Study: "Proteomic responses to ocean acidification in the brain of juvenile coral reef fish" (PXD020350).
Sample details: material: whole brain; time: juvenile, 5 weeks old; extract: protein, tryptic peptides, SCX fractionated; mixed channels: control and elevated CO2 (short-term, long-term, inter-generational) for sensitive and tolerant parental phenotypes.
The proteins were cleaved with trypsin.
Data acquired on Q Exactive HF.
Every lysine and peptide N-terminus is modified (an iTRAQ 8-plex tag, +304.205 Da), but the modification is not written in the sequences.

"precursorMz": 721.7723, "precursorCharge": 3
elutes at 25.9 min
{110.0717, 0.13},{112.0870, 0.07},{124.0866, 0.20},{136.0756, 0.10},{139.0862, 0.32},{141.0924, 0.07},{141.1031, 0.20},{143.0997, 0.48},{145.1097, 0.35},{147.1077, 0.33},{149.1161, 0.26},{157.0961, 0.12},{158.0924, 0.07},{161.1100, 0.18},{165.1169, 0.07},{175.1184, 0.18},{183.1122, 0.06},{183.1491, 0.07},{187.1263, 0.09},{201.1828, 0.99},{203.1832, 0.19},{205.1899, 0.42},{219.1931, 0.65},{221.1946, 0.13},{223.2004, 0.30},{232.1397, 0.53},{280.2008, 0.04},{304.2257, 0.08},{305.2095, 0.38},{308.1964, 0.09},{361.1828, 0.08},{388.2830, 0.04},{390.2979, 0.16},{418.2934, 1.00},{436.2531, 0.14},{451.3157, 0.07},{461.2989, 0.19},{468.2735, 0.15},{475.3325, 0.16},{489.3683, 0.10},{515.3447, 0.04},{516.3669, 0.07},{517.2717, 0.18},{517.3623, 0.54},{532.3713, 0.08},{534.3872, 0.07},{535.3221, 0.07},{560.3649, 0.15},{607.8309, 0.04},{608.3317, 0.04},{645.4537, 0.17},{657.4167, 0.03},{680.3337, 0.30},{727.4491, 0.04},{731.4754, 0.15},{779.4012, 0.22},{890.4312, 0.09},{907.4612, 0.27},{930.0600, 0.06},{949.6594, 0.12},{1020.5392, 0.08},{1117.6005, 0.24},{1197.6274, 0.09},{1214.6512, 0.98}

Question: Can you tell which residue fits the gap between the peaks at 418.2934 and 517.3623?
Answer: Spacing 99.0689 -> valine (V), residue mass 99.0684.

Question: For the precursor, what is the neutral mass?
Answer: Take the m/z, subtract 1.00728, multiply what remains by 3, and you get 2162.295 Da.

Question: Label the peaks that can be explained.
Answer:
175.1184 → y1+ +R
232.1397 → y2+ +G
361.1828 → y3+ +E
517.2717 → y5+ +GV
680.3337 → y6+ +Y
779.4012 → y7+ +V
907.4612 → y8+ +Q
1020.5392 → y9+ +I
1117.6005 → y10+ +P
1214.6512 → y11+ +P
607.8309 → y11++
418.2934 → b1+ +L
517.3623 → b2+ +V
949.6594 → b3+ +K
475.3325 → b3++
158.0924 → y1-NH3+
890.4312 → y8-NH3+
1197.6274 → y11-NH3+
515.3447 → b4-NH3++
390.2979 → a1+
489.3683 → a2+
157.0961 → internal-GV
308.1964 → internal-PPI
436.2531 → internal-PPIQ
532.3713 → internal-VK
535.3221 → internal-PPIQV
112.0870 → immonium R-NH3
136.0756 → immonium Y
305.2095 → whole tag
608.3317 → y11++ iso1

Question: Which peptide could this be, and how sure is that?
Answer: LVKPPIQVYGVEGR, probability 0.99

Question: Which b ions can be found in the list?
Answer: b1, b2 and b3.

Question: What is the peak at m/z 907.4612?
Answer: For m/z 907.4612, the assignment is y8+: the last 8 residues (QVYGVEGR), charge 1+.

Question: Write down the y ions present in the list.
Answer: y1, y2, y3, y5, y6, y7, y8, y9, y10 and y11.

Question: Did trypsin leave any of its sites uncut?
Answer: The peptide contains none.